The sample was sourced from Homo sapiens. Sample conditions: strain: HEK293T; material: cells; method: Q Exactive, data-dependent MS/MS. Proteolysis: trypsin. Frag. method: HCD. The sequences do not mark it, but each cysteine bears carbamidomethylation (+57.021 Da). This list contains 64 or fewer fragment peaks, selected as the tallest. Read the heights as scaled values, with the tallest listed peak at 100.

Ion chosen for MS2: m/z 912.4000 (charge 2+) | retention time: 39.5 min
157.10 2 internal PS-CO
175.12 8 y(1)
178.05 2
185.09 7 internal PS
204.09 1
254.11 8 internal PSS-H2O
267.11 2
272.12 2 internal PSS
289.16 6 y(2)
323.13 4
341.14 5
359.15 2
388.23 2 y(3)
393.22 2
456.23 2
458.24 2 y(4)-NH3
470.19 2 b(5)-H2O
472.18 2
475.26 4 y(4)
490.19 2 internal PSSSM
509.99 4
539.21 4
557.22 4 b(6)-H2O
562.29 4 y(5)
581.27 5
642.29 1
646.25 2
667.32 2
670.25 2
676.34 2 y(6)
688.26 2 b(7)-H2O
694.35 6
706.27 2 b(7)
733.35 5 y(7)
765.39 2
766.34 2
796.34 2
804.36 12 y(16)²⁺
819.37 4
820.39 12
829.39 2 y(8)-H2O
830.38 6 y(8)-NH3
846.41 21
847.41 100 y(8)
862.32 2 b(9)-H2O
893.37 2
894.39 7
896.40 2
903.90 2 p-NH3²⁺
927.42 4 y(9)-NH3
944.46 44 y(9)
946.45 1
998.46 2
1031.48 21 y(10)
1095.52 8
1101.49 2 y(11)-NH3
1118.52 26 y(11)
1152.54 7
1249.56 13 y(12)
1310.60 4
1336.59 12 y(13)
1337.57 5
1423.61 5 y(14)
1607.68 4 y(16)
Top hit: DTPSSSMSSPNGNSSVNR [almost certain, 99%]
Calculated monoisotopic mass: 1822.7752 Da; Share of listed intensity explained: 71%; Cleavages seen: 15 of 17; Protein: Ubiquitin carboxyl-terminal hydrolase 42 (USP42, Q9H9J4); Location: 475-492; Neutral mass: 1822.785 Da; Residues whose order the peaks leave open: D1-T2, P3-S4